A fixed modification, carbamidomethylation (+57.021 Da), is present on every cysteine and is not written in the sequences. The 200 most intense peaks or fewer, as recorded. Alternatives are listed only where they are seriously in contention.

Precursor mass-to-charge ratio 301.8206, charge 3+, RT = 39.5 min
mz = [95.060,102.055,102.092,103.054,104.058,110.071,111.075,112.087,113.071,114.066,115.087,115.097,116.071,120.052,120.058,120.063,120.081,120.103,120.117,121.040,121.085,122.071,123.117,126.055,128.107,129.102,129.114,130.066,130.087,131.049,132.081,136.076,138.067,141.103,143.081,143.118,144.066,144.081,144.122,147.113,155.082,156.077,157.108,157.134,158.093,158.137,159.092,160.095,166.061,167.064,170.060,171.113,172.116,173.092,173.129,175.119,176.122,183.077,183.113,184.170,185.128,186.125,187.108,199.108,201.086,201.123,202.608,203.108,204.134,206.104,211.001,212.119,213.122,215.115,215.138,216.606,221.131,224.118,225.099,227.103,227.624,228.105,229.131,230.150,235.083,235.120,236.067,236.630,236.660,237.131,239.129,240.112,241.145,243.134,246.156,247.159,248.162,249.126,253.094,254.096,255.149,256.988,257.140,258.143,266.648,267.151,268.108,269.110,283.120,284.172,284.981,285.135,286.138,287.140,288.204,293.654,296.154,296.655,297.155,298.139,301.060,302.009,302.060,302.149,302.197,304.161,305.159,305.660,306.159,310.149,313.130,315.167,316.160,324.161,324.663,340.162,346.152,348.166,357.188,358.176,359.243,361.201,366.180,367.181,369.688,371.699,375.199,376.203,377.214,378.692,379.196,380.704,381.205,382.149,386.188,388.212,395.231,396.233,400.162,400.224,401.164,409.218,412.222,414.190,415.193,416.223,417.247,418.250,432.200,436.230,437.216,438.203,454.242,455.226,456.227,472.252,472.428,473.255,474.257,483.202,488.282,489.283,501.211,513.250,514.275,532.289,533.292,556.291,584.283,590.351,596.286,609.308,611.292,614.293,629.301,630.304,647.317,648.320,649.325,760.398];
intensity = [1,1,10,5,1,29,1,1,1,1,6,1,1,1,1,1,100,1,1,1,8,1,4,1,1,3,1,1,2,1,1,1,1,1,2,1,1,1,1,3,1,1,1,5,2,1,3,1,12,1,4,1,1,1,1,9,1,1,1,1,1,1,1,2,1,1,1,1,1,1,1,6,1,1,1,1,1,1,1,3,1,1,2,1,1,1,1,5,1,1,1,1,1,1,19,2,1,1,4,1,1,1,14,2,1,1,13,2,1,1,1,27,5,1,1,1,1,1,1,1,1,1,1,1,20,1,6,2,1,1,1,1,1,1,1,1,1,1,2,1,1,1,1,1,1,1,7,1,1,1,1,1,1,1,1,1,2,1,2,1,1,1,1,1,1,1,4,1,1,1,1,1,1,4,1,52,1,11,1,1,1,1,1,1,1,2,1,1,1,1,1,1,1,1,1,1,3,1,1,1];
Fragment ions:
175.119,y1 +R
246.156,y2 +A
375.199,y3 +E
472.252,y4 +P
236.630,y4^2+
609.308,y5 +H
305.159,y5^2+
378.692,y6^2+ +F
432.200,b3 +FFH
216.606,b3^2+
157.108,y1-H2O
158.093,y1-NH3
229.131,y2-NH3
357.188,y3-H2O
358.176,y3-NH3
454.242,y4-H2O
455.226,y4-NH3
227.624,y4-H2O^2+
296.154,y5-H2O^2+
369.688,y6-H2O^2+
414.190,b3-H2O
267.151,a2
173.092,int. EA-CO
183.077,int. EA-H2O
199.108,int. PE-CO
201.086,int. EA
227.103,int. PE
235.120,int. HP
257.140,int. FH-CO
285.135,int. FH
298.139,int. PEA
102.055,E immonium
110.071,H immonium
112.087,R-NH3 immonium
120.081,F immonium
129.114,R immonium
111.075,H immonium 13C
176.122,y1 13C
228.105,int. PE 13C
237.131,y4^2+ 13C
247.159,y2 13C
258.143,int. FH-CO 13C
286.138,int. FH 13C
287.140,int. FH 13C2
296.655,y5-H2O^2+ 13C
297.155,y5-H2O^2+ 13C2
305.660,y5^2+ 13C
306.159,y5^2+ 13C2
376.203,y3 13C
379.196,y6^2+ 13C
415.193,b3-H2O 13C
456.227,y4-NH3 13C
473.255,y4 13C
474.257,y4 13C2
Possible peptides:
* FFHPEAR	99%
Mods: none
Molecular formula: C43H58N12O10
Monoisotopic mass: 902.4399 Da
Share of listed intensity explained: 63%
Cleavages seen: 6 of 6
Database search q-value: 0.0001
Order not fixed by the main ion series: none
Another precursor seems to contribute: AALDHFTK (3+, m/z 301.50): b2 143.081, y1 147.113, y2 248.162, y3 395.231, y4 532.289, y5 647.317, y6 760.398

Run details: Sample organism: Bombyx mori. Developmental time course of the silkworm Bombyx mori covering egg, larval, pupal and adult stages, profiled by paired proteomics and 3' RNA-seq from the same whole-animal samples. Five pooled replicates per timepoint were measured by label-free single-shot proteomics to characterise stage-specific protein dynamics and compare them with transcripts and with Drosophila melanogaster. Recorded for this sample: material: whole animal; time: egg, freshly laid (white); stage: egg. Digestion: trypsin. For these measurements the instrument was Orbitrap Exploris 480 and fragmentation was done by HCD.